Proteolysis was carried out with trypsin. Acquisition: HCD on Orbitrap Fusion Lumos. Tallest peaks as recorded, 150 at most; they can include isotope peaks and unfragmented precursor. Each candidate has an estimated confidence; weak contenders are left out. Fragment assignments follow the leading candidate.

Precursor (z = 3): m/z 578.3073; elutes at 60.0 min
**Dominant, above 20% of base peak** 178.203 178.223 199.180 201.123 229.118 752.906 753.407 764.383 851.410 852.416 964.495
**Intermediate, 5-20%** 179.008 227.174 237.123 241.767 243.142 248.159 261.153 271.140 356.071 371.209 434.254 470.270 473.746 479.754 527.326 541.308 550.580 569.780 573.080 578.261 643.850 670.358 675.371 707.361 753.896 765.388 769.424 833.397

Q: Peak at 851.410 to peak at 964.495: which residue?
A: Gap of 113.085 observed, consistent with residue mass 113.084 for leucine or isoleucine (L/I).

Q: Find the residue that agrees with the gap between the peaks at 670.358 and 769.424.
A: The spacing of 99.066 matches valine (V), whose residue mass is 99.068.

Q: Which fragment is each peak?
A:
248.159  y2
434.254  y4
707.361  y7
764.383  y8
851.410  y9
964.495  y10
752.906  y14++
229.118  b2
670.358  b5
769.424  b6
833.397  y9-H2O
473.746  y10-H2O++
201.123  a2
470.270  int K[GG]QV
541.308  int AK[GG]QV
753.407  y14++ M+1
765.388  y8 M+1
852.416  y9 M+1

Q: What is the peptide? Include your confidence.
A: DLAK[GG]QVLSGSGESVTK
Match probability: 99%
Could also be: -

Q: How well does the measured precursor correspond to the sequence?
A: Since the calculated m/z is 578.3074, the error works out to -0.1 ppm.

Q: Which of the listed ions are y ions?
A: y2, y4, y7, y8, y9, y10 and y14.

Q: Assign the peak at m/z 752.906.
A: The peak at m/z 752.906 comes from y14++, that is, the last 14 residues (AKQVLSGSGESVTK), charge 2+.

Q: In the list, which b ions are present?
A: b2, b5 and b6.